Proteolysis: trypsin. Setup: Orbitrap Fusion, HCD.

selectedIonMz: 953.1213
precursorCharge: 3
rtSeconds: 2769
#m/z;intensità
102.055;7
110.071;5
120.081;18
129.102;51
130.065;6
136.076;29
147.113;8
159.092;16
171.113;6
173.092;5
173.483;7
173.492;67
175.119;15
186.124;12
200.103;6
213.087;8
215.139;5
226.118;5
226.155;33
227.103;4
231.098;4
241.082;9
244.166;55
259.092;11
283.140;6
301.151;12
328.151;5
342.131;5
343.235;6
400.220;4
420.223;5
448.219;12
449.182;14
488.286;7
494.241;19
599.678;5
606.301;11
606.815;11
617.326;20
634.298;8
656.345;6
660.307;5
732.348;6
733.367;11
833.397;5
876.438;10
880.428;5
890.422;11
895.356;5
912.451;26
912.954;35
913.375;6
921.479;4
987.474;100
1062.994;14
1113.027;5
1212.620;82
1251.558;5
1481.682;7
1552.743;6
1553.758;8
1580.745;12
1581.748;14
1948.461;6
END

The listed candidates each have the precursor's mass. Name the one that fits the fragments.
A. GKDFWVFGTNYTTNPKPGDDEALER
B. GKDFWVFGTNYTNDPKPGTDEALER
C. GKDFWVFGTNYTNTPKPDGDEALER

B, GKDFWVFGTNYTNDPKPGTDEALER.

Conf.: almost certain, 99%
Assignments: y(1) 175.119, y(4) 488.286, y(5) 617.326, y(6) 732.348, y(7) 833.397, y(8) 890.422, y(9) 987.474, y(9)^2+ 494.241, y(11) 1212.620, y(11)^2+ 606.815, y(19)^2+ 1062.994, b(2) 186.124, b(3) 301.151, b(4) 448.219, b(5) 634.298, b(6) 733.367, b(7) 880.428, y(3)-NH3 400.220, b(3)-H2O 283.140, a(4) 420.223, a(5) 606.301, internal-DP 213.087, internal-PK 226.155, internal-DFW 449.182, E immonium 102.055, F immonium 120.081, Y immonium 136.076, W immonium 159.092